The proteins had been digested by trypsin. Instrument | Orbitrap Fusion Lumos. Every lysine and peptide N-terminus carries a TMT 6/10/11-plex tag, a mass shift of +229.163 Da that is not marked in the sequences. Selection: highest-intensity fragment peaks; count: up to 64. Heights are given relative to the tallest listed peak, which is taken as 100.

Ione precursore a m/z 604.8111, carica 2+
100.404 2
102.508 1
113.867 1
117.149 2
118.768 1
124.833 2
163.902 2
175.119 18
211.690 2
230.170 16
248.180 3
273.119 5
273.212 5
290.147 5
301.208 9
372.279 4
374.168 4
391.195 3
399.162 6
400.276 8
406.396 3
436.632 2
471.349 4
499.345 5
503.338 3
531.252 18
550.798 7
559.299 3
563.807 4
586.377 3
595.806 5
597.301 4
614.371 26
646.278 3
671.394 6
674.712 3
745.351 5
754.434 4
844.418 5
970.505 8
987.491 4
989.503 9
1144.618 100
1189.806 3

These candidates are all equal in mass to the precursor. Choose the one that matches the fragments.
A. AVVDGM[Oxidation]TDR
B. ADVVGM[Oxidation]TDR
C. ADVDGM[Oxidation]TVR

AVVDGM[Oxidation]TDR, option A. Matched b and y ions per candidate: 8 for A, 6 for B and 3 for C.

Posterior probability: 0.99
Ion assignments: 175.12 = y1, 230.17 = cleaved tag, 273.12 = y2-NH3, 273.21 = a1, 290.15 = y2, 301.21 = b1, 372.28 = a2, 374.17 = y3-NH3, 391.20 = y3, 400.28 = b2, 471.35 = a3, 499.35 = b3, 531.25 = y5-CH4SO, 586.38 = a4, 595.81 = precursor-H2O++, 614.37 = b4, 646.28 = y6-CH4SO, 671.39 = b5, 745.35 = y7-CH4SO, 754.43 = b6-CH4SO, 844.42 = y8-CH4SO, 970.51 = b8-CH4SO